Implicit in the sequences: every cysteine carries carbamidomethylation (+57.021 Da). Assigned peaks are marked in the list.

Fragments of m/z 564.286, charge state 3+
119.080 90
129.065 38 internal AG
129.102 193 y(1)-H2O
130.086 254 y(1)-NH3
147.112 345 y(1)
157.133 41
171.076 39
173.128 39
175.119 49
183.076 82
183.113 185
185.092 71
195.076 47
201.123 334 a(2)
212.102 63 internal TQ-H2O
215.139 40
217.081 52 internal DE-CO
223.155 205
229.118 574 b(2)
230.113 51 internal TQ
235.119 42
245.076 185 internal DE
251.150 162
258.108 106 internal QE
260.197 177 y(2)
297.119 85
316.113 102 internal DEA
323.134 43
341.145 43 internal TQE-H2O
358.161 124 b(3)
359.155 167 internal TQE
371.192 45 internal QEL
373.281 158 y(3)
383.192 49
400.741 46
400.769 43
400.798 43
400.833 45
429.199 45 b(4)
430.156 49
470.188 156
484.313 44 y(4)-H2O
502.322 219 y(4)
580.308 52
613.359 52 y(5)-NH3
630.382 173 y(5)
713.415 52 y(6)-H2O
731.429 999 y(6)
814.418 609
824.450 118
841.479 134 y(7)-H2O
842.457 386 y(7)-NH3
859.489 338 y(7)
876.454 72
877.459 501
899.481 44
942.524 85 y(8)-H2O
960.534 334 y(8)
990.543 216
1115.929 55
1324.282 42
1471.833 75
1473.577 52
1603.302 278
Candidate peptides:
* LDEAGGSTTQTQELLK [secure, 99%]
Theoretical neutral mass: 1689.8421 Da
Explained intensity: 61%
Cleavages seen: 11 of 15
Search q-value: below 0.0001
Neutral mass: 1689.836 Da

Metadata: In terms of species, the sample is from Schistosoma mansoni. Experimental condition: material: esophageal fragment of adult worm; time: adult, 45 days after mouse infection. Proteolysis: trypsin. The instrument used was Q Exactive HF.